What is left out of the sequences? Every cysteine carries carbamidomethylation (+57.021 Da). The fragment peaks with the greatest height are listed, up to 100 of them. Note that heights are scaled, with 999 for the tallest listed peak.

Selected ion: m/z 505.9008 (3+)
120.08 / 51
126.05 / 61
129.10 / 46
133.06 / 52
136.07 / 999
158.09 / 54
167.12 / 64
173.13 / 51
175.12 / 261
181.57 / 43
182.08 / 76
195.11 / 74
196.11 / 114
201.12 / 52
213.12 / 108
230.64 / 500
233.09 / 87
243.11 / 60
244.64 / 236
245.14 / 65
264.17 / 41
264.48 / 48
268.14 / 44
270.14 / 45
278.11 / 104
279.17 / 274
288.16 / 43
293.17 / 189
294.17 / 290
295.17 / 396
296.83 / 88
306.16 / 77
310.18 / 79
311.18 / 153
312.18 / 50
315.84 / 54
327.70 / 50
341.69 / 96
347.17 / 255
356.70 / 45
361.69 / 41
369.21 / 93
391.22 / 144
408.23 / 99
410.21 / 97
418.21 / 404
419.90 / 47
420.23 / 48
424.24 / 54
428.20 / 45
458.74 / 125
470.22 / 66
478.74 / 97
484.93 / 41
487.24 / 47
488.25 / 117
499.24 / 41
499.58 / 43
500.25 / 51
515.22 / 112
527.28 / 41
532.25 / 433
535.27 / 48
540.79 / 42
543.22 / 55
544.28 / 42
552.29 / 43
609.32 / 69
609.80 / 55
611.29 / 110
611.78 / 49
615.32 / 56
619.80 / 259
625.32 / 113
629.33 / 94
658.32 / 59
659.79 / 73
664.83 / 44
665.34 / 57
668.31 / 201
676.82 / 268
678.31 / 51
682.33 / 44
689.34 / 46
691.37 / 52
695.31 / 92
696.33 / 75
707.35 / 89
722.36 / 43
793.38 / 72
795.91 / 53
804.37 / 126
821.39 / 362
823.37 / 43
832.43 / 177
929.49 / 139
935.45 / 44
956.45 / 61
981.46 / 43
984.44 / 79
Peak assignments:
175.12 y1 +R
347.17 y3 +GD
418.21 y4 +A
532.25 y5 +N
695.31 y6 +Y
619.80 y11^2
676.82 y12^2 +N
278.11 b2 +YN
535.27 b4 +TR
268.14 b4^2
707.35 b6 +AT
821.39 b7 +N
158.09 y1-NH3
515.22 y5-NH3
611.29 y11-NH3^2
668.31 y12-NH3^2
689.34 b6-H2O
804.37 b7-NH3
243.11 int. NAG
136.07 imm Y
Best match: YNTRATNYNAGDR 99%
Elemental formula: C62H94N22O23
Calculated mass: 1514.6862 Da
Matched intensity: 39%
Backbone bonds with an ion: 9 of 12
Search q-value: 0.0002
Protein match: Lysozyme C (LYZ, P61626)
Taxon: Homo sapiens
Precursor neutral mass: 1514.681 Da

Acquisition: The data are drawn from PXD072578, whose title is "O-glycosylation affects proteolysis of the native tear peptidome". Taxonomy: Homo sapiens. The sample: material: tear fluid; extract: endogenous peptides (10 kDa filtrate). The spectra come from peptides that were not subjected to protease digestion. These are HCD spectra acquired on Orbitrap Eclipse.